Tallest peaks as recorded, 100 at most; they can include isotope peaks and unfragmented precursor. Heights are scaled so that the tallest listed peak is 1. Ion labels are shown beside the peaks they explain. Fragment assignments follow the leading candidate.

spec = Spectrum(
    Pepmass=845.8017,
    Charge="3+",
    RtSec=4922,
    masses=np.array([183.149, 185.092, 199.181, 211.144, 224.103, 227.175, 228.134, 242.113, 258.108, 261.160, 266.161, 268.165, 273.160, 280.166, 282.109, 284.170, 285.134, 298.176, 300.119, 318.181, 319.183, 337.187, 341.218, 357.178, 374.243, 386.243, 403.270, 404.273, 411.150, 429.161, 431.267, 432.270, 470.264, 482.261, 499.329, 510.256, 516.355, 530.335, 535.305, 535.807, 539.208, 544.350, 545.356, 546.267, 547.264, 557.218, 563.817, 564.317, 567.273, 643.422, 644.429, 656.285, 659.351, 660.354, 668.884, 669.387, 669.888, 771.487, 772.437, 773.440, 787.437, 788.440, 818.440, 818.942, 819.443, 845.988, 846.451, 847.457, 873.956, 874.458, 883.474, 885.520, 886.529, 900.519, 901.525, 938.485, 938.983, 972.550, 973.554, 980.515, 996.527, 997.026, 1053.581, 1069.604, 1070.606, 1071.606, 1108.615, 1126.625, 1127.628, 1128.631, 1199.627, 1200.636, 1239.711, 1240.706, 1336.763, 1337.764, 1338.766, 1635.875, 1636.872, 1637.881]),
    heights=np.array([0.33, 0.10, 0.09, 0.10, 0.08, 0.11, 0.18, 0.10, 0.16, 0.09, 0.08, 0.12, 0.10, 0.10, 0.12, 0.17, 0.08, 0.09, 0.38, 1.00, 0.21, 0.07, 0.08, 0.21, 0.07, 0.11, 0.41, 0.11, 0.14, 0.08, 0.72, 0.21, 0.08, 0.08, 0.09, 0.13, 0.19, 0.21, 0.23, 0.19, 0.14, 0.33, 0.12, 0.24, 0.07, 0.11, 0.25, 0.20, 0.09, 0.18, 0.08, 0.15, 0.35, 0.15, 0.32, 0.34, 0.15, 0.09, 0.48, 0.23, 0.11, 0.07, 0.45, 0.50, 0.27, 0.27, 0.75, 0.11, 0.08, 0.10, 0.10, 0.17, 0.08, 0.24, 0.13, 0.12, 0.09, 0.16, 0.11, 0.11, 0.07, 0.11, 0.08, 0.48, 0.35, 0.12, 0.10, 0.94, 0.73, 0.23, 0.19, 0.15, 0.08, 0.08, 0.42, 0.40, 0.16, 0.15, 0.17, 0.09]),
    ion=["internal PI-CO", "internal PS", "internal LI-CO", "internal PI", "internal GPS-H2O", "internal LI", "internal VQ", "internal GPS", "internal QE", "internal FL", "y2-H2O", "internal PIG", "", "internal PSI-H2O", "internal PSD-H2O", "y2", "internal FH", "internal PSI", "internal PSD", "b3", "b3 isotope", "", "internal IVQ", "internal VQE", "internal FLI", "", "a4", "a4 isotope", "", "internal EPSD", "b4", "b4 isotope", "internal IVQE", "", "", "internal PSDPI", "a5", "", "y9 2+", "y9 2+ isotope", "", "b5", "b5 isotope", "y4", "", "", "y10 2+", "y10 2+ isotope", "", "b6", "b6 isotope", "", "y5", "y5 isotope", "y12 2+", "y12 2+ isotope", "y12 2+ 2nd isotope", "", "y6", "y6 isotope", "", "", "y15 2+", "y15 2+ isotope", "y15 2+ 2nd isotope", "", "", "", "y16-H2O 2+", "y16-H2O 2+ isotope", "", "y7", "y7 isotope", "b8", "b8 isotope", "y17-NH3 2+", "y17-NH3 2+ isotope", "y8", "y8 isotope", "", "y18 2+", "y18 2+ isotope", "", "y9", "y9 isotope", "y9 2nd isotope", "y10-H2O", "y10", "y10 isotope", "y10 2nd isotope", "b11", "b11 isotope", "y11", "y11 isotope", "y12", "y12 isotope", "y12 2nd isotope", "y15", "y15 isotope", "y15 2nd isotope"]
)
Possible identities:
  LGFLIVQEPSDPIGPSIILDFHK - 99%
Elemental formula: C120H187N27O33
Calculated mass: 2534.3785 Da
Error: +1.9 ppm
Bond coverage: 15 of 22
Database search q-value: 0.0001
Protein: Sulfhydryl oxidase (PSYICH_LOCUS12, A0A9P0CI35)
Residues: 195-217

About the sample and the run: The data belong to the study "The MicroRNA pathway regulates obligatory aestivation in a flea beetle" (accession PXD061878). Sample source (organism): Psylliodes chrysocephalus. Sample conditions: material: whole body, adult females (pool of 4). Digestion protease: trypsin. Instrument used: Q Exactive. Fragmentation used: HCD.